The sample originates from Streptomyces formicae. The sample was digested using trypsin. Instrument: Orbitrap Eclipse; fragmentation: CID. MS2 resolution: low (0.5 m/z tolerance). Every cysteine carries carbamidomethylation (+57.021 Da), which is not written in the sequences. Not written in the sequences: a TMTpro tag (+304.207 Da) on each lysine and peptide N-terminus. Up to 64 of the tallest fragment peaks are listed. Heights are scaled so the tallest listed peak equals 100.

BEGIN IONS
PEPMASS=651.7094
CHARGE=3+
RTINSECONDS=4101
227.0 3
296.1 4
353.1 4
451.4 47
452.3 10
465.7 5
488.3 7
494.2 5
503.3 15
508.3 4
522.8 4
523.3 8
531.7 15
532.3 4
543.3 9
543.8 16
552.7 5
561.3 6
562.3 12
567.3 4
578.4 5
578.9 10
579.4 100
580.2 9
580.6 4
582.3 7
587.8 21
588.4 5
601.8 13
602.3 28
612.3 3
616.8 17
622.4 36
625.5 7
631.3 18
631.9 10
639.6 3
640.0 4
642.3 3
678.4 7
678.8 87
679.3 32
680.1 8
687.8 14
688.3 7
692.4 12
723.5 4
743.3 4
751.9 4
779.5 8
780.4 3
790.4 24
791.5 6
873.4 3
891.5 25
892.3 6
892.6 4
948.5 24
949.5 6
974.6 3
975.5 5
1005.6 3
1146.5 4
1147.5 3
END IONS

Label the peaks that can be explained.
451.4 -> y1 +K; 579.4 -> y2 +Q; 692.4 -> y3 +L; 779.5 -> y4 +S; 1005.6 -> y6 +PE; 503.3 -> y6++; 531.7 -> y7++ +G; 582.3 -> y8++ +T; 562.3 -> b3 +SVA; 790.4 -> b5 +DI; 891.5 -> b6 +T; 948.5 -> b7 +G; 587.8 -> b9++ +PE; 631.3 -> b10++ +S; 751.9 -> b12++ +LQ; 465.7 -> b7-H2O++; 578.9 -> b9-H2O++; 622.4 -> b10-H2O++; 678.8 -> b11-H2O++; 452.3 -> y1 isotope; 580.2 -> y2 isotope; 780.4 -> y4 isotope; 791.5 -> b5 isotope; 949.5 -> b7 isotope

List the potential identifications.
SVADITGPESLQK (99%)

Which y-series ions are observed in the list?
y1, y2, y3, y4, y6, y7 and y8.

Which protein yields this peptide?
HhH-GPD domain-containing protein (KY5_3917c, A0A291QBV4), residues 165 to 177.